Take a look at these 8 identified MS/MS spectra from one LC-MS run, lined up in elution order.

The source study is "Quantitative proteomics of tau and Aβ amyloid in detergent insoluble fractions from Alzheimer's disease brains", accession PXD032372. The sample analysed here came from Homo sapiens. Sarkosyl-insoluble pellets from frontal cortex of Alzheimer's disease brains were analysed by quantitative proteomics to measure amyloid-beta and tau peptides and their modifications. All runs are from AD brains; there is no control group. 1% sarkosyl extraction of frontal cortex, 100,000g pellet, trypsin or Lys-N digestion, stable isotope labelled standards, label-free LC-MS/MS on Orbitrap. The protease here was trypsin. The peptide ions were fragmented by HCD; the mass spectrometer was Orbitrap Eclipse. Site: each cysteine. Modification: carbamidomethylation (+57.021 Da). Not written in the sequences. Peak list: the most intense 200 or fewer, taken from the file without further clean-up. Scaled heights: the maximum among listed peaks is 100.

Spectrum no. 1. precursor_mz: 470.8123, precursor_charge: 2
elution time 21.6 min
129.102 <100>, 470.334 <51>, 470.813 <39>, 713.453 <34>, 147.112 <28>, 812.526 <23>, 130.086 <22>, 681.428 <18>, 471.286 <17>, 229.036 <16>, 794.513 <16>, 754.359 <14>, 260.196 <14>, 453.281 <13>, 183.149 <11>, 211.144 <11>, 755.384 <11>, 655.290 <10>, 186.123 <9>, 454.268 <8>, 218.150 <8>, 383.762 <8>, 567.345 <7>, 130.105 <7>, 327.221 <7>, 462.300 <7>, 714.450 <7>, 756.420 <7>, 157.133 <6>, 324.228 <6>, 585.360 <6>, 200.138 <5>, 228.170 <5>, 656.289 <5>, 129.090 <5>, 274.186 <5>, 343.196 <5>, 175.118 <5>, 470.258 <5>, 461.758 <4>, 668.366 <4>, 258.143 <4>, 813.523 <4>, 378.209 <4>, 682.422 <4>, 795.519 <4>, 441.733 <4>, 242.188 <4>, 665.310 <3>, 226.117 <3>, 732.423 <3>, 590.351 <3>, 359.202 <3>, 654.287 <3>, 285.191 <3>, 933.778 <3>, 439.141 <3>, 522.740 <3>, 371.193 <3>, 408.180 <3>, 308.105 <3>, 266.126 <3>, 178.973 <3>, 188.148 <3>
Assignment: KVKDPLIK - fairly confident
Precursor neutral mass: 939.610 Da; Residues the ladder does not order: D4-L6
Peaks accounted for:
129.102 y1-H2O
470.813 prec^2+
713.453 y6
147.112 y1
812.526 y7
130.086 y1-NH3
681.428 b6
794.513 b7
260.196 y2
453.281 b4-H2O
211.144 b2-NH3
454.268 b4-NH3
567.345 y5-H2O
130.105 y1-H2O 13C
462.300 prec-NH3^2+
714.450 y6 13C
324.228 internal-PLI
585.360 y5
228.170 b2
343.196 internal-VKD
813.523 y7 13C
795.519 b7 13C

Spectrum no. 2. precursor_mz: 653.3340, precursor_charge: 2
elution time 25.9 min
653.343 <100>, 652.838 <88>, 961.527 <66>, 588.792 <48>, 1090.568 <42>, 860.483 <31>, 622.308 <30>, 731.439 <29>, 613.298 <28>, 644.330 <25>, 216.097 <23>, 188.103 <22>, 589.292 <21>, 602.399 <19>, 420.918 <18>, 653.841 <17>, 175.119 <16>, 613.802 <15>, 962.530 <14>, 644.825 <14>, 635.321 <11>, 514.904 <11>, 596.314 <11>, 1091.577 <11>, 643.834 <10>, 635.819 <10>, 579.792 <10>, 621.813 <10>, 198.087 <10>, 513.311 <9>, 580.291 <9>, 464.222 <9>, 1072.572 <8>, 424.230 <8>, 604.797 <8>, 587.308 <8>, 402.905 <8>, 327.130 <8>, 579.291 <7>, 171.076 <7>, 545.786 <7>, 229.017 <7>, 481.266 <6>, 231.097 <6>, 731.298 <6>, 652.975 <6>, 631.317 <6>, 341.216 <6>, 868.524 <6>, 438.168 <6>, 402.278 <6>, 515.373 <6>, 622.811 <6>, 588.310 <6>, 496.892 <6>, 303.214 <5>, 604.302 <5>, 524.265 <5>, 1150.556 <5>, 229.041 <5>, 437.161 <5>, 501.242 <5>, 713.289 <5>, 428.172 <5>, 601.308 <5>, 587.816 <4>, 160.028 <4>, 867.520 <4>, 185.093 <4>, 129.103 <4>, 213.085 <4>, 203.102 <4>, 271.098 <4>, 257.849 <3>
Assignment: NTETEESLVKR - confident
Precursor neutral mass: 1304.653 Da; Residues the ladder does not order: none
Peaks accounted for:
961.527 y8
1090.568 y9
860.483 y7
731.439 y6
644.330 prec-H2O^2+
216.097 b2
188.103 a2
602.399 y5
175.119 y1
962.530 y8 13C
596.314 y10^2+
1091.577 y9 13C
198.087 b2-H2O
1072.572 y9-H2O
587.308 y10-H2O^2+
327.130 b3-H2O
545.786 y9^2+
481.266 y8^2+
231.097 internal-TE
402.278 y3
515.373 y4
303.214 y2
428.172 b4-H2O
213.085 internal-TE-H2O
203.102 internal-TE-CO

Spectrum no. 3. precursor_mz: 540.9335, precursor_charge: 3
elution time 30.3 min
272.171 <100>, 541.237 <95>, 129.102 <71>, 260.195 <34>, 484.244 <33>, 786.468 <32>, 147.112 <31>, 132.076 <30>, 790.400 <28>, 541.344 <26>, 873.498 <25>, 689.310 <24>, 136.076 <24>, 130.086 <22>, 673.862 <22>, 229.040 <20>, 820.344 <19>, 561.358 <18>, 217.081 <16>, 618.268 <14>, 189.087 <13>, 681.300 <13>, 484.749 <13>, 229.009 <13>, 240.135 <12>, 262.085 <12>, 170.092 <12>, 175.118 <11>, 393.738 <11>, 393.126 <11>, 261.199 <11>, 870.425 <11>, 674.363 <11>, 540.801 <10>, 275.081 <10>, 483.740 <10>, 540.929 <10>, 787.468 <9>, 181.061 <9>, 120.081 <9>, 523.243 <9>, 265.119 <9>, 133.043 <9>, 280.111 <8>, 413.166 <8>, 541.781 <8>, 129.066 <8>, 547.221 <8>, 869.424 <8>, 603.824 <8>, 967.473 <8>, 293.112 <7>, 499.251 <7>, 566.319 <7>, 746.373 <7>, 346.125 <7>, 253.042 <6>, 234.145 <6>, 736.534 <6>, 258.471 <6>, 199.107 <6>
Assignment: NCSEEKSPQTSILK - fairly confident
Precursor neutral mass: 1619.779 Da; Residues the ladder does not order: N1-C2, S3-K6, P8-Q9, T10-I12
Peaks accounted for:
129.102 y1-H2O
260.195 y2
786.468 y7
147.112 y1
873.498 y8
130.086 y1-NH3
673.862 y12^2+
561.358 y5
681.300 b12^2+
393.738 y7^2+
261.199 y2 13C
674.363 y12^2+ 13C
275.081 b2
540.929 prec^3+
787.468 y7 13C
133.043 immonium C(cam)
346.125 internal-SEE

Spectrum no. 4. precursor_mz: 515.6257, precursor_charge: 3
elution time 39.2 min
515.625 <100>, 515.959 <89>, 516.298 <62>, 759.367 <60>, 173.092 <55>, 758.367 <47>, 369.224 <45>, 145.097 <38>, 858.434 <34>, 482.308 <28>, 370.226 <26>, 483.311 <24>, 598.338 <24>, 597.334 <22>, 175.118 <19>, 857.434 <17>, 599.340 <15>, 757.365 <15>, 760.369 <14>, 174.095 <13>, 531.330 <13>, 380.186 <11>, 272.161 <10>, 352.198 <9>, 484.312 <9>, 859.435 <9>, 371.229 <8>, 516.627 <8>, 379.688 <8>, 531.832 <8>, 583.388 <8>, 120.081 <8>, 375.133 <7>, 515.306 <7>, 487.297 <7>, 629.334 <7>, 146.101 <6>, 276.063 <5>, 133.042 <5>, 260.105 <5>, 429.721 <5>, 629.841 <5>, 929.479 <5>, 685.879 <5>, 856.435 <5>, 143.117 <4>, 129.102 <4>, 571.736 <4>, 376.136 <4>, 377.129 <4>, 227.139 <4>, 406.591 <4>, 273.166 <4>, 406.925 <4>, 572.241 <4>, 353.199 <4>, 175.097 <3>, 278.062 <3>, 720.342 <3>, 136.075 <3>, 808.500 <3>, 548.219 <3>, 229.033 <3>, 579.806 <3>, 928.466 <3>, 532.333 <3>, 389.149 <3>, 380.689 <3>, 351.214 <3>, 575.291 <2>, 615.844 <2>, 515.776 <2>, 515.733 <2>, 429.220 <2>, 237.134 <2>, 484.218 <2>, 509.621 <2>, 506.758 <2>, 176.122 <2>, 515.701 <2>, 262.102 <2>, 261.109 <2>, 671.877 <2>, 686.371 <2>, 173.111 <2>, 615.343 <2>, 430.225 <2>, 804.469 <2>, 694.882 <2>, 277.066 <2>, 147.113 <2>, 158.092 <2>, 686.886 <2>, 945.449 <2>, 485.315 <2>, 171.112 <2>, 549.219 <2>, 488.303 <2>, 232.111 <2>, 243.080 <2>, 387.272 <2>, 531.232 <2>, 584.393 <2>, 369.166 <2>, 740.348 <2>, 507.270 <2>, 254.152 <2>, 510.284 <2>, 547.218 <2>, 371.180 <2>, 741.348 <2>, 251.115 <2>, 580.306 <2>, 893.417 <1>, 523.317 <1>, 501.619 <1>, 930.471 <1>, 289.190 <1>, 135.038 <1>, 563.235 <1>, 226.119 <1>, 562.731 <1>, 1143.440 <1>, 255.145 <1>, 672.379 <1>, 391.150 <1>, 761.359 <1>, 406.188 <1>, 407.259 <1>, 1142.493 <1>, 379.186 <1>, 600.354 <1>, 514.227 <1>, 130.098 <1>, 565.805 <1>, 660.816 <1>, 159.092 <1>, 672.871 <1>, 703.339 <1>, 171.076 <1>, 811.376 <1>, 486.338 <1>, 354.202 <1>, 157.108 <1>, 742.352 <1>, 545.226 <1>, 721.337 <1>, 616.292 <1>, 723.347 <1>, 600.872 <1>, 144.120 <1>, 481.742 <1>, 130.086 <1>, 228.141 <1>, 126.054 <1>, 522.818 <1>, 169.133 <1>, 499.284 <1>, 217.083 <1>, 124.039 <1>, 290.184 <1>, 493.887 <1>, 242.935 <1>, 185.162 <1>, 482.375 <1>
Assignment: (-17.03)-QSERPRPQPVVLR - fairly confident
Precursor neutral mass: 1543.855 Da; Residues the ladder does not order: Q1-E3, P5-R6, P7-Q8
Peaks accounted for:
515.625 prec^3+
175.118 y1
531.330 y9^2+
531.832 y9^2+ 13C
583.388 y5
629.334 b11^2+
629.841 b11^2+ 13C
685.879 b12^2+
406.591 y10^3+
406.925 y10^3+ 13C
720.342 b6-NH3
808.500 y7
579.806 b10^2+
532.333 y9^2+ 13C2
484.218 b4
509.621 prec-H2O^3+
176.122 y1 13C
158.092 y1-NH3
945.449 b8-NH3
387.272 y3
584.393 y5 13C
580.306 b10^2+ 13C
407.259 y10^3+ 13C2
171.076 a2
486.338 y4
157.108 y1-H2O
600.872 y10-NH3^2+
481.742 b8^2+
522.818 y9-NH3^2+
Probable second peptide in the scan: TAVCDIPPR [z=2] - b2 173.092, b3 272.161, y3 369.224, y4 482.308, b5 547.218, y5 597.334, y6 757.365, y7 856.435

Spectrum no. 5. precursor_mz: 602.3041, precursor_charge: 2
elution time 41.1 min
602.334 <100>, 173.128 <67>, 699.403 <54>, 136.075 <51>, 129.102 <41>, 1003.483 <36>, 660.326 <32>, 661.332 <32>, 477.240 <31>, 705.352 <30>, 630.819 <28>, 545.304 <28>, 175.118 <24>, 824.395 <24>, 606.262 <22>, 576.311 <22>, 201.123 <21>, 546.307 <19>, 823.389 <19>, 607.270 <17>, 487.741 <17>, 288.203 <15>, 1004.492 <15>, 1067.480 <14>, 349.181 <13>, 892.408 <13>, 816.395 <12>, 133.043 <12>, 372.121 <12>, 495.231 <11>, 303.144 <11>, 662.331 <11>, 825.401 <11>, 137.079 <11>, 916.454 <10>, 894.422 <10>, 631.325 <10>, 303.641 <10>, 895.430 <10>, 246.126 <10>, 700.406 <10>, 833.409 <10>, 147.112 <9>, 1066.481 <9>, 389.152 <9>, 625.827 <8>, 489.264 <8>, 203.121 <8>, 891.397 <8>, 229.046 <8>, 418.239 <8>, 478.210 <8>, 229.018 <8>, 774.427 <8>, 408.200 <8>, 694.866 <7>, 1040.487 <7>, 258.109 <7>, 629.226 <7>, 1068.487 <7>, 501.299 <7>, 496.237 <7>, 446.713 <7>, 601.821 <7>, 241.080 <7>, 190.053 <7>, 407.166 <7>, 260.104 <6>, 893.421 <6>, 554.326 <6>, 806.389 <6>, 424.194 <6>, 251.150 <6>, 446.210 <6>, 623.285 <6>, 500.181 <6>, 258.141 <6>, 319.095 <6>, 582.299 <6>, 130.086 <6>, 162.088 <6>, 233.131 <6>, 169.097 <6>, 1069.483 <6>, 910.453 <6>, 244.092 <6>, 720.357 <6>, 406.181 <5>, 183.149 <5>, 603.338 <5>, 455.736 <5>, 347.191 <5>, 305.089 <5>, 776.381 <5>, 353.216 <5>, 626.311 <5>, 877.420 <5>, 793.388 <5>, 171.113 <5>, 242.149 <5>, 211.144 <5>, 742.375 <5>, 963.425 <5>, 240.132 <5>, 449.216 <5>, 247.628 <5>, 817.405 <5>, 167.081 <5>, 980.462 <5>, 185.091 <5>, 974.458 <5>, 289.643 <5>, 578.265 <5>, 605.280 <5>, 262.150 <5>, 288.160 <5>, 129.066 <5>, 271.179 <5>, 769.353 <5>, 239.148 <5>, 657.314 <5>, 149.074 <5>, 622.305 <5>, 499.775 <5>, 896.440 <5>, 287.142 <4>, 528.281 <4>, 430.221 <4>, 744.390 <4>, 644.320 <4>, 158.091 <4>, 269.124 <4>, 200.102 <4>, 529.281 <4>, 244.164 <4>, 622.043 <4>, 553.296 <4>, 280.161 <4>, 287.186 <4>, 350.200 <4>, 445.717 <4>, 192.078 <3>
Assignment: SLSGCPIAAAEK - confident
Precursor neutral mass: 1202.594 Da; Residues the ladder does not order: S1-L2, P6-I7, A10-E11
Peaks accounted for:
173.128 a2
699.403 y7
129.102 y1-H2O
1003.483 y10
201.123 b2
1004.492 y10 13C
133.043 immonium C(cam)
916.454 y9
700.406 y7 13C
147.112 y1
489.264 y5
258.141 y2-H2O
130.086 y1-NH3
347.191 y3
305.089 internal-SGC
353.216 internal-PIAA
430.221 y8^2+
553.296 internal-PIAAAE
350.200 y7^2+
Probable second peptide in the scan: QASHAQLGDAYDQEIR [z=3] - y1 175.118, b2 200.102, y2 288.203, b4 424.194, b5 495.231, y4 545.304, b6 623.285, y5 660.326, b8 793.388, y6 823.389, y9 1066.481

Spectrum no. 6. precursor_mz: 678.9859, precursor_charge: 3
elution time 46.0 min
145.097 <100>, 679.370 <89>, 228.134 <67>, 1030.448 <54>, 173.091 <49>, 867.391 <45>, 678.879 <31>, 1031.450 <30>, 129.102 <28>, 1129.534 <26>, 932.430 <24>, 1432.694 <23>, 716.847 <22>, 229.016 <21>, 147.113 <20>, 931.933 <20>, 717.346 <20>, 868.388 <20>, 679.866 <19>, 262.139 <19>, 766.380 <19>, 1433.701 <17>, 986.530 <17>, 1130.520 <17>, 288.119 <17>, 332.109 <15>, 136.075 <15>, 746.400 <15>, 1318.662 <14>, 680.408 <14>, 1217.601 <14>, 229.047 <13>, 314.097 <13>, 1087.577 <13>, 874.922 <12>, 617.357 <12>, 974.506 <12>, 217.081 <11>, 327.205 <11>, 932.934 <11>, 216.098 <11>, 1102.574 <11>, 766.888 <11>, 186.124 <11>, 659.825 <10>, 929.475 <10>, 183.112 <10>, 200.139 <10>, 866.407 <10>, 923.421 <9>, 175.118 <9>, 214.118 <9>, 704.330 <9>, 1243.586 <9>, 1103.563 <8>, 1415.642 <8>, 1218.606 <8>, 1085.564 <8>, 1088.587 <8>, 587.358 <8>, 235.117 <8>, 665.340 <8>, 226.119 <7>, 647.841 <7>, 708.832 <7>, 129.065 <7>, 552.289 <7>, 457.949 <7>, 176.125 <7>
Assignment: TADSEVNTDQDIEKNLDK - confident
Precursor neutral mass: 2033.936 Da; Residues the ladder does not order: T1-A2, S4-E5, D11-I12, K14-L16
Peaks accounted for:
145.097 a2
228.134 internal-NL
173.091 b2
129.102 y1-H2O
932.430 y16^2+ 13C
1432.694 y12
716.847 y12^2+
147.113 y1
931.933 y16^2+
717.346 y12^2+ 13C
262.139 y2
766.380 y13^2+
1433.701 y12 13C
288.119 b3
332.109 internal-DSE
746.400 y6
1318.662 y11
1217.601 y10
314.097 internal-DSE-H2O
617.357 y5
974.506 y8
217.081 internal-SE
932.934 y16^2+ 13C2
216.098 internal-NT
1102.574 y9
766.888 y13^2+ 13C
186.124 internal-VN-CO
659.825 y11^2+
200.139 internal-NL-CO
923.421 y16-NH3^2+
214.118 internal-VN
1415.642 y12-NH3
1218.606 y10 13C
1085.564 y9-NH3

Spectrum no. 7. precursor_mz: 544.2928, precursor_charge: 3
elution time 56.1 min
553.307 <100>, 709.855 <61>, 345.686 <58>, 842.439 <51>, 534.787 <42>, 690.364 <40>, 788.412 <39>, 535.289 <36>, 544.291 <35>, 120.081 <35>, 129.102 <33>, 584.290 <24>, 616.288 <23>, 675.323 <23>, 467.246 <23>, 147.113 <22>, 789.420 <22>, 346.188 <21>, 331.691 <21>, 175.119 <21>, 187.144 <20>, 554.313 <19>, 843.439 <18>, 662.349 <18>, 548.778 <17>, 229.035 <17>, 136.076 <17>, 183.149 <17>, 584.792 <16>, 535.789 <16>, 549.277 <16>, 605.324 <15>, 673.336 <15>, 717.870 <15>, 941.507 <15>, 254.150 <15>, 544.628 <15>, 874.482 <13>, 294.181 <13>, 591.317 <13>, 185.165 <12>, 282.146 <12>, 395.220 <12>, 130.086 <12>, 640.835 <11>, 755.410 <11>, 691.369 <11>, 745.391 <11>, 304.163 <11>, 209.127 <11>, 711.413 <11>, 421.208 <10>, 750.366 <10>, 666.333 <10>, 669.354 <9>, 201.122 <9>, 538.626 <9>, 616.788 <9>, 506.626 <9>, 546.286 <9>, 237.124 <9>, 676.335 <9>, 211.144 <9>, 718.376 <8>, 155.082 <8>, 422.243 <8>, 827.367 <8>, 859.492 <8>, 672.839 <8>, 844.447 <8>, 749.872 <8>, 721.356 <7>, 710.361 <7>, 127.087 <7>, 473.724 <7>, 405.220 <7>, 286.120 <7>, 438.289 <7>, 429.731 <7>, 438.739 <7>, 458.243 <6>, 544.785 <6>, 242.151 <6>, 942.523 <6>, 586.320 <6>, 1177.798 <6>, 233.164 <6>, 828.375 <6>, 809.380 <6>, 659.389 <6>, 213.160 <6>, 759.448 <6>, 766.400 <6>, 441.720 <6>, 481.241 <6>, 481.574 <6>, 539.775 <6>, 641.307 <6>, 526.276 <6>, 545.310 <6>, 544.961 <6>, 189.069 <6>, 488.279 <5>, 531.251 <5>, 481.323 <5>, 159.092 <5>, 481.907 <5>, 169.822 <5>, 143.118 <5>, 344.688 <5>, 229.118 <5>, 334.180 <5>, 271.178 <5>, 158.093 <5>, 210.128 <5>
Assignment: RLPADHVSGYLQFK - confident
Precursor neutral mass: 1629.857 Da; Residues the ladder does not order: R1-A4
Peaks accounted for:
553.307 b5
345.686 b6^2+
842.439 y7
690.364 b6
544.291 prec^3+
120.081 immonium F
129.102 y1-H2O
467.246 b9^2+
147.113 y1
346.188 b6^2+ 13C
175.119 b3-H2O^2+
554.313 b5 13C
843.439 y7 13C
548.778 b10^2+
136.076 immonium Y
183.149 internal-LP-CO
549.277 b10^2+ 13C
605.324 b11^2+
673.336 b6-NH3
941.507 y8
544.628 prec^3+ 13C
294.181 y2
395.220 b7^2+
130.086 y1-NH3
755.410 y6
691.369 b6 13C
421.208 internal-SGYL
669.354 b12^2+
538.626 prec-NH3^3+
211.144 internal-LP
422.243 y3
672.839 y12-NH3^2+
844.447 y7 13C2
127.087 b2-NH3^2+
405.220 y3-NH3
438.289 b4
429.731 b8-H2O^2+
438.739 b8^2+
458.243 b9-H2O^2+
242.151 internal-LQ
539.775 b10-H2O^2+
544.961 prec^3+ 13C2

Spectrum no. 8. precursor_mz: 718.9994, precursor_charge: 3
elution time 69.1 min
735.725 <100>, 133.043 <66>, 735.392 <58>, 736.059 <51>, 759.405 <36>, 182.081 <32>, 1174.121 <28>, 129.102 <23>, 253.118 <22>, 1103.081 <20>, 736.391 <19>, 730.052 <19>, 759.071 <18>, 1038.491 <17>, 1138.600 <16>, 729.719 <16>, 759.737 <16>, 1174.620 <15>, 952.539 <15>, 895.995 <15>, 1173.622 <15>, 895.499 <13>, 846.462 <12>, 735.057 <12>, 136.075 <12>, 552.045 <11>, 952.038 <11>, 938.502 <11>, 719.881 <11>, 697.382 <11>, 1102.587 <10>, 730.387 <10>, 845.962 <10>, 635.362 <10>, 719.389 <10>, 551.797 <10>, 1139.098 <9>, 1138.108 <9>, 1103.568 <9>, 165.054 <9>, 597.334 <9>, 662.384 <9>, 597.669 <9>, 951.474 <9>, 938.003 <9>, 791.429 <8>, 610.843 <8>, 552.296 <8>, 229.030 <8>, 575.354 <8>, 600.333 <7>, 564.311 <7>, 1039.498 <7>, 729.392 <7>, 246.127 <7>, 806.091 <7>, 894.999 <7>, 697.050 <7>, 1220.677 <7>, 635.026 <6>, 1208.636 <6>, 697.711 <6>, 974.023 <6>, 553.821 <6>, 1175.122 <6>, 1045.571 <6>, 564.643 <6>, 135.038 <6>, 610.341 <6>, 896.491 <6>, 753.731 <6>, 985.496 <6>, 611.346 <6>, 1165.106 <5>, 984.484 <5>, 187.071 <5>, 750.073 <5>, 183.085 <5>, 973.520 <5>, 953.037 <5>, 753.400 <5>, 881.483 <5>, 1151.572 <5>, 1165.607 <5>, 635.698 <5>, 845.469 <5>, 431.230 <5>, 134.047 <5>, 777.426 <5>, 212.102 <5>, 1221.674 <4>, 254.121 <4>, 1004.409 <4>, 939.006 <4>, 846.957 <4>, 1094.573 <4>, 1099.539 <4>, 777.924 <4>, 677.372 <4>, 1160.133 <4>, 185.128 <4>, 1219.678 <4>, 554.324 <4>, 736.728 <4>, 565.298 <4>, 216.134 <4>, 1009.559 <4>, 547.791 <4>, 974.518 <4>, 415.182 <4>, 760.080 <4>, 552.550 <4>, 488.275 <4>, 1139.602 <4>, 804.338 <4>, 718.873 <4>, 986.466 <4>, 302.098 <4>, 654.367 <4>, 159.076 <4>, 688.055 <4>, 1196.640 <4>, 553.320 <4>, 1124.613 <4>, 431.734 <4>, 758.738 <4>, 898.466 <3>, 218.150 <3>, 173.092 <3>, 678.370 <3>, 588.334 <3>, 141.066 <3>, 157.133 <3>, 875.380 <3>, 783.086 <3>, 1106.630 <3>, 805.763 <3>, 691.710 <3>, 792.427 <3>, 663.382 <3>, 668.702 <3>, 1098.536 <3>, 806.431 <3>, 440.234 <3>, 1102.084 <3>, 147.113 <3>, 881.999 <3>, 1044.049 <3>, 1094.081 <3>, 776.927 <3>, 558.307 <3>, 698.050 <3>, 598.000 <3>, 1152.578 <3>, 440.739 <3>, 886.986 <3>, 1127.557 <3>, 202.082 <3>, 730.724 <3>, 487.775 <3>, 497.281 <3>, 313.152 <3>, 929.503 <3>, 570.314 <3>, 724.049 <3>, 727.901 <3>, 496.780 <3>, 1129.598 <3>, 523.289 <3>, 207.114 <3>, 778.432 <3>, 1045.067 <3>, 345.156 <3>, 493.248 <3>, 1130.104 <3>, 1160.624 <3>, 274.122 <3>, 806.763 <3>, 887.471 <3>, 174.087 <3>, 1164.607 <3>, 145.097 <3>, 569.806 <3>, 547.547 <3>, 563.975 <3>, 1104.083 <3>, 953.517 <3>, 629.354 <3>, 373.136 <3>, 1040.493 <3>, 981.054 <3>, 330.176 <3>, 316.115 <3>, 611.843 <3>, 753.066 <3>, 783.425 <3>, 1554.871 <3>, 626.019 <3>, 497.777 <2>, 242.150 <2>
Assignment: ATGEESTQAEISCESPFLAK - fairly confident
Precursor neutral mass: 2153.976 Da; Residues the ladder does not order: A1-T2, G3-Q8, S12-C13, P16-L18
Peaks accounted for:
133.043 immonium C(cam)
129.102 y1-H2O
1038.491 y9
662.384 y6
791.429 y7
575.354 y5
1039.498 y9 13C
1151.572 y10
134.047 immonium C(cam) 13C
212.102 b3-H2O
1004.409 b10
804.338 b8
218.150 y2
173.092 b2
875.380 b9
792.427 y7 13C
663.382 y6 13C
147.113 y1
1152.578 y10 13C
145.097 a2
1040.493 y9 13C2